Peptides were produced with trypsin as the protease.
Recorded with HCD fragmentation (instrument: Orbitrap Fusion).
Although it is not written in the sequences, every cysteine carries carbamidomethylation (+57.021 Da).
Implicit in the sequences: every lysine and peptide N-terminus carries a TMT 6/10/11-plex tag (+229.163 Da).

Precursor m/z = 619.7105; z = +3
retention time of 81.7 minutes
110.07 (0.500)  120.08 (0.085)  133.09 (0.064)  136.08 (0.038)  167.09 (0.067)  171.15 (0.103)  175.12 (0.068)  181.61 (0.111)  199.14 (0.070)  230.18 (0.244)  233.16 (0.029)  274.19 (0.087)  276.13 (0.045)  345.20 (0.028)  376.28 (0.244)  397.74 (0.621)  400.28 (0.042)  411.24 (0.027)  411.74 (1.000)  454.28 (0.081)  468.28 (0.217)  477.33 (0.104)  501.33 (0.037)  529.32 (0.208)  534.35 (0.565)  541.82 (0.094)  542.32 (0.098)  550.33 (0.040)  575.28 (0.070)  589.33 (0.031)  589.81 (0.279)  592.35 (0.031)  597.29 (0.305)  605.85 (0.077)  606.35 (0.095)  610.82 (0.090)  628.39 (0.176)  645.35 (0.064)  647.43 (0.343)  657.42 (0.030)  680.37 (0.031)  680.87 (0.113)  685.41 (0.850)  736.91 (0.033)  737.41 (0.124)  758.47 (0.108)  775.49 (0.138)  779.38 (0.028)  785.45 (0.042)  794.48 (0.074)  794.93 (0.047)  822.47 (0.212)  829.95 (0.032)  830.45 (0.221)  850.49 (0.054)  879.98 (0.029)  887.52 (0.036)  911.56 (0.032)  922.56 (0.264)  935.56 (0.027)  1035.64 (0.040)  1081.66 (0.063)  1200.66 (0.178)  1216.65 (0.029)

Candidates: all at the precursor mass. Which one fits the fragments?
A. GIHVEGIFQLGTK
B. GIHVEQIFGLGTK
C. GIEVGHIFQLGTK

Chosen: C (GIEVGHIFQLGTK).

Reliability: 0.99
Fragment matches:
m/z 110.07: Imm-H
m/z 120.08: Imm-F
m/z 276.13: internal-FQ
m/z 376.28: y1
m/z 400.28: b2
m/z 411.74: b6++
m/z 468.28: b7++
m/z 477.33: y2
m/z 501.33: a3
m/z 529.32: b3
m/z 534.35: y3
m/z 541.82: b8++
m/z 542.32: b8++ isotope
m/z 605.85: b9++
m/z 606.35: b9++ isotope
m/z 628.39: b4
m/z 647.43: y4
m/z 657.42: a5
m/z 685.41: b5
m/z 758.47: y5-NH3
m/z 775.49: y5
m/z 794.48: a6
m/z 822.47: b6
m/z 922.56: y6
m/z 935.56: b7
m/z 1035.64: y7